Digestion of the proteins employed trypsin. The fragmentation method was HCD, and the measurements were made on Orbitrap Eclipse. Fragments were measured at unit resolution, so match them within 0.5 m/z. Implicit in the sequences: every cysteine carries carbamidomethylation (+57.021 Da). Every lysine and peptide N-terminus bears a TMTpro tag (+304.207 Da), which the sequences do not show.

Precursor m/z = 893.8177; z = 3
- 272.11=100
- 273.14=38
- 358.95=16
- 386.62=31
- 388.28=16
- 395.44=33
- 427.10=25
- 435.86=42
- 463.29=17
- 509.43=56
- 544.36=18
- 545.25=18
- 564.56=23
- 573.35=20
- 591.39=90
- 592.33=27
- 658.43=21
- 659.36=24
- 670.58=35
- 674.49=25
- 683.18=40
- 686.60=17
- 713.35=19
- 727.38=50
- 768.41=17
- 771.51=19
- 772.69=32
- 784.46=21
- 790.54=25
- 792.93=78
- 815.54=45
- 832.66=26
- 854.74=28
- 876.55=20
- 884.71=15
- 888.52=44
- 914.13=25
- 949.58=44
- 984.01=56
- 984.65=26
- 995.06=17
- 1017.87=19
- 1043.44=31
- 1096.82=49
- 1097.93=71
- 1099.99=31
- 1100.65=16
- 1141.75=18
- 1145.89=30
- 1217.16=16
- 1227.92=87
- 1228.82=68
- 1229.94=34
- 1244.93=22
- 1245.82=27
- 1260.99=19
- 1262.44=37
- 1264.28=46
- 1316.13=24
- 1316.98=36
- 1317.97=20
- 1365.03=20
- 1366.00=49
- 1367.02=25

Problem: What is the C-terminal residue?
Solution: Arginine, written R.

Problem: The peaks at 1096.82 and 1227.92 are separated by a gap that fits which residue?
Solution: The gap comes to 131.10. The residue that fits is methionine (M), residue mass 131.04.

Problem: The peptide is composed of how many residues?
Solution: 23 residues long.

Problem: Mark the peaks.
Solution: y2 = 272.11; y6 = 670.58; y8 = 854.74; y10 = 1096.82; y11 = 1227.92; y12 = 1365.03; y12 2+ = 683.18; y14 2+ = 768.41; b2 = 463.29; b3 = 591.39; b7 = 1017.87; b9 = 1145.89; b10 = 1244.93; b11 2+ = 658.43; b12 2+ = 727.38; b5-H2O = 771.51; b3-H2O or b9 2+ = 573.35; b3 isotope = 592.33; y11 isotope = 1228.82

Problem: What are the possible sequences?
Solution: GTQPTVEAGVAHMIEALGVLEPR, high, 99%

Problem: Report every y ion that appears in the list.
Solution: y2, y6, y8, y10, y11, y12 and y14.

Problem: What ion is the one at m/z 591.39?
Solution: m/z 591.39 corresponds to b3, i.e. the first 3 residues (GTQ), charge 1+.

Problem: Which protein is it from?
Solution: DENN domain-containing protein 4B (Dennd4b, Q3U1Y4), residues 967 to 989.

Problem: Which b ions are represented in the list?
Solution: b2, b3, b7, b9, b10, b11 and b12.